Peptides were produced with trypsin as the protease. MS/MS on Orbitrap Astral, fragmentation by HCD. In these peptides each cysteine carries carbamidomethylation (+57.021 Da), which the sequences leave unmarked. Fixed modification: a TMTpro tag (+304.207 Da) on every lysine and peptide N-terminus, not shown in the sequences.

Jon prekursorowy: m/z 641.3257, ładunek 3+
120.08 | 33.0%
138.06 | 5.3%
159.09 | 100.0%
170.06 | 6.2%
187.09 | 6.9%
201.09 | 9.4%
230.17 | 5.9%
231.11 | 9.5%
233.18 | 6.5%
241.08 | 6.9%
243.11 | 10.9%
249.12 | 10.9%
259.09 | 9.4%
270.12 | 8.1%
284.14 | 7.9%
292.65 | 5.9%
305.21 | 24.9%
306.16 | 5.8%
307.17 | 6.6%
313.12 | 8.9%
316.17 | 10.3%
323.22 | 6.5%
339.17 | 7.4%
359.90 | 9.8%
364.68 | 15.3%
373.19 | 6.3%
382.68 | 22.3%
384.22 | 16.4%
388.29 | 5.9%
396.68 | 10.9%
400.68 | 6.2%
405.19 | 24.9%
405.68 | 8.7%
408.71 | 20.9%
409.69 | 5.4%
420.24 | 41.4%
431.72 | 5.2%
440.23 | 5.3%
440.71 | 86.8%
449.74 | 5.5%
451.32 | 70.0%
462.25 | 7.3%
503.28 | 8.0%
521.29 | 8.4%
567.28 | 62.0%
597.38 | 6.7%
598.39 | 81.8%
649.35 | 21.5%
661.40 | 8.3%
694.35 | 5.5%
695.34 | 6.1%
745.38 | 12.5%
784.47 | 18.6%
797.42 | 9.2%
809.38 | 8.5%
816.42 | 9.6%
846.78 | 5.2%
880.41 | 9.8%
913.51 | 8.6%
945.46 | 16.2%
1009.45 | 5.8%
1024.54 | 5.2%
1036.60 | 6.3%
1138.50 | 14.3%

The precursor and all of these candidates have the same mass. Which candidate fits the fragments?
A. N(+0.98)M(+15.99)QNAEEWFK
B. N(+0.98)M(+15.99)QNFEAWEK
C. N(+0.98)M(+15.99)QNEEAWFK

Candidate A: N(+0.98)M(+15.99)QNAEEWFK.

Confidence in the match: 99%
Fragment assignments:
y1+ +K 451.32
y2+ +F 598.39
y3+ +W 784.47
y4+ +E 913.51
b1+ +N(+0.98) 420.24
b2+ +M(+15.99) 567.28
b3+ +Q 695.34
b4+ +N 809.38
b5+ +A 880.41
b6+ +E 1009.45
b7+ +E 1138.50
y3-NH3++ 384.22
y5-H2O+ 1024.54
b2-CH4SO+ 503.28
b4-CH4SO+ 745.38
b5-CH4SO+ 816.42
b6-CH4SO+ 945.46
int. AE 201.09
int. EE-H2O 241.08
int. QN 243.11
int. EE 259.09
Imm-F 120.08
Imm-W 159.09
intact tag 305.21